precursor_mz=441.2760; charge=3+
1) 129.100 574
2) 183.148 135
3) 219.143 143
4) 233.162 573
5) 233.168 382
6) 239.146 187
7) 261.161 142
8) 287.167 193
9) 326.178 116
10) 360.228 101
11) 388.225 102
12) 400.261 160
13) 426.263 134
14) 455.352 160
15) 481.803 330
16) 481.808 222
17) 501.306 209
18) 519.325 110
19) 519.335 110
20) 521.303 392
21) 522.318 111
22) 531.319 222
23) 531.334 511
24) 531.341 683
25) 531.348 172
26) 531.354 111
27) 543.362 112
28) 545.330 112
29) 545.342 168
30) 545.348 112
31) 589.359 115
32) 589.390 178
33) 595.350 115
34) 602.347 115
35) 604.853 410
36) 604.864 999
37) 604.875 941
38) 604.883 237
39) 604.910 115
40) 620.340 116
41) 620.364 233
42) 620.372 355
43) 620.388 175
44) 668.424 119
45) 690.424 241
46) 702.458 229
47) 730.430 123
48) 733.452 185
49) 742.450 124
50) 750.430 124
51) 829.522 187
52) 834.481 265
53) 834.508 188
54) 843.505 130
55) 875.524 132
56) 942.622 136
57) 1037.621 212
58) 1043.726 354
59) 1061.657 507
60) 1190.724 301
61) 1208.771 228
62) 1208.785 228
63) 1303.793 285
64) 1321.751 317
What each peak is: 519.33 y5 | 620.36 y6 | 733.45 y7 | 834.48 y8 | 481.80 y9^2 | 1061.66 y10 | 531.33 y10^2 | 604.86 y11^2 | 261.16 b2 | 360.23 b3 | 589.36 b5 | 702.46 b6 | 545.34 b10^2 | 501.31 y5-18 | 602.35 y6-18 | 522.32 y10-18^2 | 1190.72 y11-18 | 843.51 b8-17 | 233.16 a2 | 388.23 internal-TGKT | 400.26 internal-LTGK
Peptide candidates:
  IFVKTLTGKTIT (99%)
Calculated monoisotopic mass: 1320.8017 Da
Precursor error: +3.4 ppm
Bond coverage: 8 of 11
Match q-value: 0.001
Precursor neutral mass: 1320.806 Da

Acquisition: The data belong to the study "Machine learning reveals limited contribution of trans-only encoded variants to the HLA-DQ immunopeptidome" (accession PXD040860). Sample: Homo sapiens. Conditions of this sample: run type: fraction series; strain: IHW09093; material: HLA-homozygous B lymphoblastoid cells; medium: RPMI with 15% fetal bovine serum and sodium pyruvate; extract: HLA-DQ-bound peptides (SPVL3 antibody affinity eluate); fraction: RP-HPLC fraction 20. Prep note: protease digestion skipped. Run on TripleTOF 5600.